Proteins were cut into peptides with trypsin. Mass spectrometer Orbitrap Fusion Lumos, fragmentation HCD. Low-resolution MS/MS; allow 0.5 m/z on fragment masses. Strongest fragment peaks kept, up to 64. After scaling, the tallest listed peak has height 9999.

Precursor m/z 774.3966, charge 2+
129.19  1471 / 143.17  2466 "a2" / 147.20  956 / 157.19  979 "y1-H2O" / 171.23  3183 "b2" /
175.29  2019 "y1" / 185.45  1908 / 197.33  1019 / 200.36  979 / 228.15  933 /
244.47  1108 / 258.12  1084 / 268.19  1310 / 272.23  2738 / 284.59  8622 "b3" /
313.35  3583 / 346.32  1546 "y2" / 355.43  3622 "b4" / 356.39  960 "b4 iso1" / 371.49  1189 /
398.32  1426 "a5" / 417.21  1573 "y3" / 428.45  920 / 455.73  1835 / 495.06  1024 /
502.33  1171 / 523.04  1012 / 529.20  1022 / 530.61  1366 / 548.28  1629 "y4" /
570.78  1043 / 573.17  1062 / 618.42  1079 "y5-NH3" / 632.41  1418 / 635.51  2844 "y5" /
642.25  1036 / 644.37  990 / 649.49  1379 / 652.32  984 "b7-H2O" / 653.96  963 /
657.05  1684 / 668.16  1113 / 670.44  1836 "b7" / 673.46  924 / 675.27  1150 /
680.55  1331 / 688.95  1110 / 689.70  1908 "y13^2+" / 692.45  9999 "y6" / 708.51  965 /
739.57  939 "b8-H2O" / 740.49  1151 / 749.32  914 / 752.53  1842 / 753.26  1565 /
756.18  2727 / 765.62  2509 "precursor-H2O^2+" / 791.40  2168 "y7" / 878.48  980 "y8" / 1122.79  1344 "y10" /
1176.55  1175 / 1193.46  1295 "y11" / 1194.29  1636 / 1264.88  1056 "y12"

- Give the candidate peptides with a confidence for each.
  GILAADESVGSMAK[+43.0058]R - strong, 90%